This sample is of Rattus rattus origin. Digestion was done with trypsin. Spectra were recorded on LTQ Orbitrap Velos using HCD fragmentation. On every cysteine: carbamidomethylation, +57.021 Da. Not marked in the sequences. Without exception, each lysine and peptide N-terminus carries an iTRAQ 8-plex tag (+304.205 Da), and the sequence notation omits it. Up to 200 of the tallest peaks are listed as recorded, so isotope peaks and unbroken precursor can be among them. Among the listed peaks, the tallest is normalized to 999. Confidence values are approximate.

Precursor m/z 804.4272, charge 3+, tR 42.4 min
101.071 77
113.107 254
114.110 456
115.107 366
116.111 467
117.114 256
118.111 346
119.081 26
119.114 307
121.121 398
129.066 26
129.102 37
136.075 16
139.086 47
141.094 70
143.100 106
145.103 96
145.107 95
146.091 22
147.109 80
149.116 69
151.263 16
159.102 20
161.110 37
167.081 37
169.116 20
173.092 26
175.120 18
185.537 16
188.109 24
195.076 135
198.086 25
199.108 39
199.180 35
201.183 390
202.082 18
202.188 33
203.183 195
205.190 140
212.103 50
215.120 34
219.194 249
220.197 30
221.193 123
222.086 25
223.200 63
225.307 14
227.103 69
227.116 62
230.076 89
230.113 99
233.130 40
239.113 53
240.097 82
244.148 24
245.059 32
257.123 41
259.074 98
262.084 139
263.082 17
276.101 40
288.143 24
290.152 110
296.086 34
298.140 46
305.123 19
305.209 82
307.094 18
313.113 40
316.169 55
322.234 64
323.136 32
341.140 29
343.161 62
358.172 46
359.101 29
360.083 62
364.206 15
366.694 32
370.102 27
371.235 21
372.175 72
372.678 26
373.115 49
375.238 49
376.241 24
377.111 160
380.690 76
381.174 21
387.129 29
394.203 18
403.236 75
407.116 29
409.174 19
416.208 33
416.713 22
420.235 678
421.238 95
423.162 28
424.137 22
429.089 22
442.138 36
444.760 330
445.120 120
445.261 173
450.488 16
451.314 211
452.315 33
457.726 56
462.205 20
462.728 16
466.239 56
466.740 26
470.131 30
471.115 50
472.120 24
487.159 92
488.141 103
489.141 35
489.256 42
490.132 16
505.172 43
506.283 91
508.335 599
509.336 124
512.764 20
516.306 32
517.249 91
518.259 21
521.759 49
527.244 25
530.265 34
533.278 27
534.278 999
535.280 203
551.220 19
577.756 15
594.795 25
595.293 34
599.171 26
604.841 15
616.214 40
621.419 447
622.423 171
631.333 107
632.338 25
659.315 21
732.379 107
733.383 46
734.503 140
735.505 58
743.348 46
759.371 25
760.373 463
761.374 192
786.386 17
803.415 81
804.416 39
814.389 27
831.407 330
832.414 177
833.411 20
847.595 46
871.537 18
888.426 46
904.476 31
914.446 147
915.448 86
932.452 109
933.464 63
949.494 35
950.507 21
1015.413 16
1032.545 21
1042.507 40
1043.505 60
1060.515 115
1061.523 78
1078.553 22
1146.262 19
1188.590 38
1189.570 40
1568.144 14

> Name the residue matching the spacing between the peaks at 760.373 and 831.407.
Taking the difference yields 71.034, in agreement with alanine (A), residue mass 71.037.

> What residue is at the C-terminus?
Lysine, symbol K.

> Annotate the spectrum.
imm(Q) 101.07
reporter 113.11
reporter 114.11
reporter 115.11
reporter 116.11
reporter 117.11
reporter 118.11
reporter 119.11
reporter 121.12
internal AT 173.09
internal PE-CO 199.11
internal ND-CO 202.08
internal NP 212.10
internal PE 227.10
internal ND 230.08
internal TQ 230.11
internal QQ 257.12
internal M(+15.99)N 262.08
internal QM(+15.99) 276.10
internal PEA 298.14
intact tag 305.21
internal NPE-H2O 323.14
internal NPE 341.14
internal NDL 343.16
internal TQQ 358.17
internal M(+15.99)ND 377.11
b1 420.24
b1 M+1 421.24
y1 451.31
y1 M+1 452.32
internal QM(+15.99)ND 505.17
a2 506.28
y2 508.34
y2 M+1 509.34
b2-NH3 517.25
b2-NH3 M+1 518.26
internal PEATQ 527.24
b2 534.28
b2 M+1 535.28
y3 621.42
y3 M+1 622.42
b3 631.33
b3 M+1 632.34
a4 732.38
a4 M+1 733.38
y4 734.50
y4 M+1 735.51
b4-NH3 743.35
b4 760.37
b4 M+1 761.37
a5 803.42
parent+++ 804.42
b5-NH3 814.39
b5 831.41
b5 M+1 832.41
b5 M+2 833.41
y5 847.60
b6-H2O 914.45
b6-H2O M+1 915.45
b6 932.45
b6 M+1 933.46
b7-H2O 1042.51
b7 1060.52
b7 M+1 1061.52

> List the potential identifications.
DNPEATQQM(+15.99)NDLIIGK
Certainty: 99%
Not ruled out: nothing close

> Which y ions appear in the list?
y1, y2, y3, y4 and y5.

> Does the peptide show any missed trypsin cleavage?
Count: 0.

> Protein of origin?
E3 ubiquitin-protein ligase UBR4 (Ubr4, Q2TL32, Rattus norvegicus), residues 3946 to 3961.

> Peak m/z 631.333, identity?
m/z 631.333: b3, the first 3 residues (DNP), charge 1+.